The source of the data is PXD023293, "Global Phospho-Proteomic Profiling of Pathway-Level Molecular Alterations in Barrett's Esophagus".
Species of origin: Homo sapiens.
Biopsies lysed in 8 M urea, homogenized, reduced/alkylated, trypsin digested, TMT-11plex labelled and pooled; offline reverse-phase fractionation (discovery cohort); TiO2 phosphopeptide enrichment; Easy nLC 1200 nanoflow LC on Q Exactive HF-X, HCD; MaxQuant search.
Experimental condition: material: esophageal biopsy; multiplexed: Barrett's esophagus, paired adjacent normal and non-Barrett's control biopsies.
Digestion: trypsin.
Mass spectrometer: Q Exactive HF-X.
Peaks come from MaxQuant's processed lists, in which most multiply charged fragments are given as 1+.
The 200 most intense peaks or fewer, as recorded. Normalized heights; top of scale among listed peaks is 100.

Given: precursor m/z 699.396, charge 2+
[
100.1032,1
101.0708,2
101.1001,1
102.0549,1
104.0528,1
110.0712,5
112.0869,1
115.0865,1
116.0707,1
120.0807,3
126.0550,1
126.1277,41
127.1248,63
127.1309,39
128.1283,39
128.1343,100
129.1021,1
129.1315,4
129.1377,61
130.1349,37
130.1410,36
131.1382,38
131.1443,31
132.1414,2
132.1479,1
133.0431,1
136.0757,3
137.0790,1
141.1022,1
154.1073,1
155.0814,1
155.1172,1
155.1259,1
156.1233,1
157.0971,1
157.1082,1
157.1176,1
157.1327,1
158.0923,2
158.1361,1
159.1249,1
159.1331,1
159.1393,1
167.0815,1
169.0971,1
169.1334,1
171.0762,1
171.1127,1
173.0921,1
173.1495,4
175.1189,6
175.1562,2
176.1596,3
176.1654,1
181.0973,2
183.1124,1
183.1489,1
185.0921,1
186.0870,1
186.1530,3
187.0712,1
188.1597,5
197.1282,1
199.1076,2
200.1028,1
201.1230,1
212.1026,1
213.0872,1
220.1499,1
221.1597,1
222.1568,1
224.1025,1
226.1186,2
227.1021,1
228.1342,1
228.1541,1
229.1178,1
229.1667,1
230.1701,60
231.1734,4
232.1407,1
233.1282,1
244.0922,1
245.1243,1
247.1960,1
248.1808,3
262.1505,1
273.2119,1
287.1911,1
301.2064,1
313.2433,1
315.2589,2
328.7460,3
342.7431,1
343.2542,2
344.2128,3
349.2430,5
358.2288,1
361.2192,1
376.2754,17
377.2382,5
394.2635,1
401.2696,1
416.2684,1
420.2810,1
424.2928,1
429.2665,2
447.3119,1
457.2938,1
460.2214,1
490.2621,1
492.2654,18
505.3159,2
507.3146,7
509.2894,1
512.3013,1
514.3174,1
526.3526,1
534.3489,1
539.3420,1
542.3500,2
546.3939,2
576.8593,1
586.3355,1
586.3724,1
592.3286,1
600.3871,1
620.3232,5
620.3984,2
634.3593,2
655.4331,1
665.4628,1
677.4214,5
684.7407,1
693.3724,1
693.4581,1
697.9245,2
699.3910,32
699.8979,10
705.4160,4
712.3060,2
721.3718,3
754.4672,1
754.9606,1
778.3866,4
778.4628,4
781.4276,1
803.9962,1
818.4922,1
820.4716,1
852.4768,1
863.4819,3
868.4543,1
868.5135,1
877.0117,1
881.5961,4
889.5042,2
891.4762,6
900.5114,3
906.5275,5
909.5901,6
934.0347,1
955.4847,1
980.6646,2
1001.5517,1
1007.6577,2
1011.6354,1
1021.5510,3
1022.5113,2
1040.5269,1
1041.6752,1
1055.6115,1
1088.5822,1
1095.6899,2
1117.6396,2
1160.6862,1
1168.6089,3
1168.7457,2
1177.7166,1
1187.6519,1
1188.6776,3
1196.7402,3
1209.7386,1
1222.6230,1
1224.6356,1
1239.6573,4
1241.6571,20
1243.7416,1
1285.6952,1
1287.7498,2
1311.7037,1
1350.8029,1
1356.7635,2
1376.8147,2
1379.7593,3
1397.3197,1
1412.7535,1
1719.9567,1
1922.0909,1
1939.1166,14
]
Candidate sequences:
* (tmt)-FDQTGLMK(tmt) [confident]
Molecular formula: C57[13C]8H106N12[15N]2O17S; Bond coverage: 7 of 7; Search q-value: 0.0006; From protein: Alpha-mannosidase 2 (MAN2A1, Q16706); Measured neutral mass: 1396.777 Da; Order not fixed by the main ion series: none
Fragment matches: immonium Q at 101.0708; immonium M at 104.0528; immonium F at 120.0807; tag reporter at 126.1277; tag reporter at 127.1248; tag reporter at 127.1309; tag reporter at 128.1283; tag reporter at 128.1343; tag reporter at 129.1315; tag reporter at 129.1377; tag reporter at 130.1349; tag reporter at 130.1410; tag reporter at 131.1382; tag reporter at 131.1443; tag reporter isotope at 132.1414; tag reporter isotope at 132.1479; cleaved tag at 230.1701; cleaved tag isotope at 231.1734; a1 at 349.2430; y1 at 376.2754; b1 at 377.2382; b2 at 492.2654; y2 at 507.3146; a3 at 592.3286; b3 at 620.3232; y3 at 620.3984; y4 at 677.4214; a4 at 693.3724; parent^2+ at 699.3910; parent^2+ isotope at 699.8979; b4 at 721.3718; b5 at 778.3866; y5 at 778.4628; a6 at 863.4819; y6-NH3 at 889.5042; b6 at 891.4762; y6 at 906.5275; y7 at 1021.5510; b7 at 1022.5113